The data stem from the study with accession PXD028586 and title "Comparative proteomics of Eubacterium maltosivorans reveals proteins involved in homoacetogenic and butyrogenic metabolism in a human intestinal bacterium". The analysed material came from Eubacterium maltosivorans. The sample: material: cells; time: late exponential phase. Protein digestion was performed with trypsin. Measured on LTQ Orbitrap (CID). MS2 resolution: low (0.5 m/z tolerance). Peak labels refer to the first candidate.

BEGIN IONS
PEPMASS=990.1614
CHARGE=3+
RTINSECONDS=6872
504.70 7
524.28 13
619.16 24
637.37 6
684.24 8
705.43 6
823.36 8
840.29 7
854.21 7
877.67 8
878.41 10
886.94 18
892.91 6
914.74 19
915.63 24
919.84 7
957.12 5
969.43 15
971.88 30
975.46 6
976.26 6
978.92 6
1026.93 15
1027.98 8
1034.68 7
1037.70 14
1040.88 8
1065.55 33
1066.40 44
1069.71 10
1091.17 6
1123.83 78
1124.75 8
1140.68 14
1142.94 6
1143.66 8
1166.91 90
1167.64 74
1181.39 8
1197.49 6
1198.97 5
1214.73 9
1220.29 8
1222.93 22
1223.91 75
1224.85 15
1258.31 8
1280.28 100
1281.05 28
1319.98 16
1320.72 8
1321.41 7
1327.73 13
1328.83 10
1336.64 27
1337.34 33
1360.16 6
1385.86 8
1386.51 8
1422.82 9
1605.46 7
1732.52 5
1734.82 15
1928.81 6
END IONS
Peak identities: 619.16 -> y10++; 914.74 -> y15++; 971.88 -> y16++ +I; 1065.55 -> y18++ +GM; 1166.91 -> y20++ +SD; 1222.93 -> y21++ +L; 1336.64 -> y23++ +II; 1385.86 -> y24++ +V; 524.28 -> b5+; 637.37 -> b6+ +L; 1140.68 -> b11+; 1197.49 -> b12+ +G; 915.63 -> b17++; 1928.81 -> b18+ +V; 1319.98 -> b23++; 877.67 -> y14-H2O++; 878.41 -> b9-H2O+
Sequence: TPVIILSDGMIGQMM[Oxidation]EPVEFNYRPSK
Confidence in the match: toss-up
Close rivals: TPVIILSDGMIGQM[Oxidation]MEPVEFNYRPSK [toss-up]
Source protein: 3-methyl-2-oxobutanoate dehydrogenase subunit VorB (CPZ25_019420, A0A4P9CEP2) | Species: Eubacterium maltosivorans | Precursor neutral mass: 2967.462 Da